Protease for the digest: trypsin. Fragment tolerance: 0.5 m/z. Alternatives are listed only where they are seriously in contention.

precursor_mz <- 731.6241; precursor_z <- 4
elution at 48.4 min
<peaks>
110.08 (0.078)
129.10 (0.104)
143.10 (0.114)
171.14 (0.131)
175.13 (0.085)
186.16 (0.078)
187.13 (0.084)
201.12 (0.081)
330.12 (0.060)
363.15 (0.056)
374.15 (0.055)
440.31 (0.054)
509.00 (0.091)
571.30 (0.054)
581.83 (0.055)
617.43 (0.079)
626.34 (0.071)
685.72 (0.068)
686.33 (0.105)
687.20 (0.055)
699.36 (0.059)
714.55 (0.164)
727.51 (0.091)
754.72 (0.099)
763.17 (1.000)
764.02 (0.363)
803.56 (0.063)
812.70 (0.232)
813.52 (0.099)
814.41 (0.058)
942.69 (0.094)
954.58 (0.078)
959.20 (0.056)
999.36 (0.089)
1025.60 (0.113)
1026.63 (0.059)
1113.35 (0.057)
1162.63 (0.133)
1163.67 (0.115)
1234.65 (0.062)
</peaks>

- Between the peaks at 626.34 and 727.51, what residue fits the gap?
  Gap: 101.17 | Match: threonine (T) | Residue mass: 101.05

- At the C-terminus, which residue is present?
  Arginine, symbol R.

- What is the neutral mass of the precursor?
  Subtract 1.00728 from the m/z and multiply the result by 4: 2922.467 Da.

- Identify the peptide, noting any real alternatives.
  1) VAEGQTLDLNC(+57.02)VVPGHAHAQVTWHKR - 0.99

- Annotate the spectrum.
  175.13 -> y1 | 440.31 -> y3 | 626.34 -> y4 | 727.51 -> y5 | 954.58 -> y7 | 1025.60 -> y8 | 1162.63 -> y9 | 581.83 -> y9 2+ | 617.43 -> y10 2+ | 686.33 -> y11 2+ | 714.55 -> y12 2+ | 763.17 -> y13 2+ | 509.00 -> y13 3+ | 812.70 -> y14 2+ | 999.36 -> y17 2+ | 1113.35 -> y19 2+ | 171.14 -> b2 | 699.36 -> b7 | 803.56 -> y14-H2O 2+ | 143.10 -> a2 | 110.08 -> immonium H | 1026.63 -> y8 M+1 | 1163.67 -> y9 M+1